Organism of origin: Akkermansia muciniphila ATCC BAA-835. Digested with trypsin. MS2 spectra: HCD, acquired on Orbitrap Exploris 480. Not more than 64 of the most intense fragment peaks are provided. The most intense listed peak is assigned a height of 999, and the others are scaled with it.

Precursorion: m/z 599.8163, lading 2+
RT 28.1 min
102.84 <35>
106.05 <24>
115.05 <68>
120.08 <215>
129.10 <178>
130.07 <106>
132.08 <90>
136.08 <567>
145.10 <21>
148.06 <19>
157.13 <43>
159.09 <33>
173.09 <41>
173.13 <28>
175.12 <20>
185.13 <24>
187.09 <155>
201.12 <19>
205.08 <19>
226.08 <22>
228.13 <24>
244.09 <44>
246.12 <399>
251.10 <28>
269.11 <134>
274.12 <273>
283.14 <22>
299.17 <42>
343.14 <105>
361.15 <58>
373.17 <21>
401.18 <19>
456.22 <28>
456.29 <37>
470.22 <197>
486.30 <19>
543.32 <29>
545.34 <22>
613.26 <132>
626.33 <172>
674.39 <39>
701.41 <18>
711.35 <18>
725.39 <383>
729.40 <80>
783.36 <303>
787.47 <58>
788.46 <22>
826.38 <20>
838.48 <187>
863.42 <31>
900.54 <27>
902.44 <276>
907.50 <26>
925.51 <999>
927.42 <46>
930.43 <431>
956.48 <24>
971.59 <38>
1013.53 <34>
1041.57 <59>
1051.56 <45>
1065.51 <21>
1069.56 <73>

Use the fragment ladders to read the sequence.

Precursor m/z 599.8163 at 2+ works out to 1197.618 Da neutral mass.

Start at 19.018 (water plus a proton) and follow the y series from the C-terminus:
y1 148.06: +129.04 = E
y2 205.08: +57.02 = G
y4 373.17: +168.09 = a mass that would fit A + P
y5 470.22: +97.05 = P
y6 626.33: +156.11 = R
y7 725.39: +99.06 = V
y8 838.48: +113.09 = L/I
y9 925.51: +87.03 = S
From the last y ion up to MH+: 273.12 = a mass that would fit S + W

The b series is read from the N-terminus and starts from a proton (1.007):
b2 274.12: +273.11 = a mass that would fit S + W
b3 361.15: +87.03 = S
b 729.40: +368.25 = a gap, not read here

These singly charged ions give only part of the sequence: (273.11 Da)SLVRP(168.09 Da)GE. L stands for leucine or isoleucine, which have the same mass.

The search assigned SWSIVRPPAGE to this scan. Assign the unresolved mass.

Gap 273.11 -> SW (273.111)
Gap 168.09 -> PA (168.090)
Its calculated mass is 1197.614 Da, and the precursor gives 1197.618.

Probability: 99%
Interpreted peaks:
148.06,y1
159.09,imm. W
173.13,SI-28 internal
201.12,SI internal
205.08,y2
246.12,a2
274.12,b2
343.14,b3-18
361.15,b3
373.17,y4
456.22,b4-18
456.29,SIVR internal
470.22,y5
626.33,y6
701.41,a6
725.39,y7
729.40,b6
838.48,y8
907.50,y9-18
925.51,y9
Further peaks fit a co-eluting peptide: DREPDIGFYS/2 at m/z 599.77, with y1 106.05, y2 269.11, b3 401.18, b5 613.26, b7 783.36, b8 930.43